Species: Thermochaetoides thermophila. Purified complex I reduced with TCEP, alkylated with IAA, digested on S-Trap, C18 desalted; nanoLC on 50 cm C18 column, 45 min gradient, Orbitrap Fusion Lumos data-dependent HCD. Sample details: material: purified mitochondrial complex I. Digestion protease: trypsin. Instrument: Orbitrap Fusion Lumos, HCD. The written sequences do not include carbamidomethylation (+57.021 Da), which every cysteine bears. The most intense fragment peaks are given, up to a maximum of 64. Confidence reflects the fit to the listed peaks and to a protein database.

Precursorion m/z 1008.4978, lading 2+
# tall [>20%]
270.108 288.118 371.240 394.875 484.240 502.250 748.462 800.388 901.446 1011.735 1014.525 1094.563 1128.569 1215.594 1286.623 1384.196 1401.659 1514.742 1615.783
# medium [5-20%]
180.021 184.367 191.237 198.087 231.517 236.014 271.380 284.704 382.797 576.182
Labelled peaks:
- 371.240: y3
- 800.388: y7
- 1014.525: y9
- 1128.569: y10
- 1215.594: y11
- 1286.623: y12
- 1401.659: y13
- 1514.742: y14
- 1615.783: y15
- 288.118: b3
- 502.250: b5
- 270.108: b3-H2O
- 484.240: b5-H2O
Candidate: ATDLTIDASNLTGENEPVR [99%]
Calculated monoisotopic mass: 2014.9807 Da | Precursor mass error: +0.2 ppm | Explained intensity: 61% | Cleavages seen: 10 of 18 | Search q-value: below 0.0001 | Protein match: P-type Ca(2+) transporter (CTHT_0056630, G0SCB5) | Taxon: Chaetomium thermophilum | Precursor neutral mass: 2014.981 Da